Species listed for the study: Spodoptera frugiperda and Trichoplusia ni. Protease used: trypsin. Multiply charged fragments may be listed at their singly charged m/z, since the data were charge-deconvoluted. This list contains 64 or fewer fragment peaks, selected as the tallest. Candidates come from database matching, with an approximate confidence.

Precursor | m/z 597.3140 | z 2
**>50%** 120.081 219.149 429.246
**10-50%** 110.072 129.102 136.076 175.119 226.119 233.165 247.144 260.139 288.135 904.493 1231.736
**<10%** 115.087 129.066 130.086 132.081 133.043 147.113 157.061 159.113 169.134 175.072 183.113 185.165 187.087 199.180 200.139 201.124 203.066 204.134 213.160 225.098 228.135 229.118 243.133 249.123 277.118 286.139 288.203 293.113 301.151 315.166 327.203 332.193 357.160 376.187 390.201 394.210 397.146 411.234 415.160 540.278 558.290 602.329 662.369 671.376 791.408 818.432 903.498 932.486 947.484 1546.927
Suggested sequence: FVEFLEPQGK
Match confidence: 99%
Elemental formula: C57H84N12O16
Monoisotopic mass: 1192.6128 Da
Explained intensity: 59%
Bond coverage: 8 of 9
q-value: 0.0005
Observed mass: 1192.613 Da
Order taken from the database: F1-V2
Marked peaks: 147.113 y1, 204.134 y2, 332.193 y3, 429.246 y4, 558.290 y5, 671.376 y6, 947.484 y8, 247.144 b2, 376.187 b3, 129.102 y1-H2O, 130.086 y1-NH3, 315.166 y3-NH3, 411.234 y4-H2O, 540.278 y5-H2O, 219.149 a2, 201.124 int. VE-CO, 226.119 int. PQ, 229.118 int. VE, 243.133 int. LE, 249.123 int. EF-CO, 277.118 int. EF, 390.201 int. EFL, 120.081 Imm-F